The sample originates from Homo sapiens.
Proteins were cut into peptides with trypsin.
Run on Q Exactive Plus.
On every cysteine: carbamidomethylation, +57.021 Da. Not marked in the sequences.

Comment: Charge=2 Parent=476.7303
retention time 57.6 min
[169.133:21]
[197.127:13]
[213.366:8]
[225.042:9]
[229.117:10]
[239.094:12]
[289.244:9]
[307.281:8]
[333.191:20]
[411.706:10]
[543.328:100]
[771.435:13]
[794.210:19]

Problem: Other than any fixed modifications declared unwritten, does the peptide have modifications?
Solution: Yes, the peptide bears phosphorylation on T1.

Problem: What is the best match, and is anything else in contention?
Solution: T[Phospho]LDPLWK
Estimated confidence: 0.99
Alternatives: n/a

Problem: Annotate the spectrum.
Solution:
* 543.328 = y4
* 333.191 = y2
* 197.127 = b2-H3PO4
* 771.435 = y6
* 229.117 = int(LD)

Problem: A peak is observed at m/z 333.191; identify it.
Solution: The m/z 333.191 peak is y2, meaning the last 2 residues (WK), charge 1+.

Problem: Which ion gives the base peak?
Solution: Peak m/z 543.328 -> y4: the last 4 residues (PLWK), charge 1+.

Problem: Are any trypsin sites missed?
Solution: Missed cleavages: none.

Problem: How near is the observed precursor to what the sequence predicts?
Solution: The calculated m/z comes out at 476.7306, for an error of -0.7 ppm.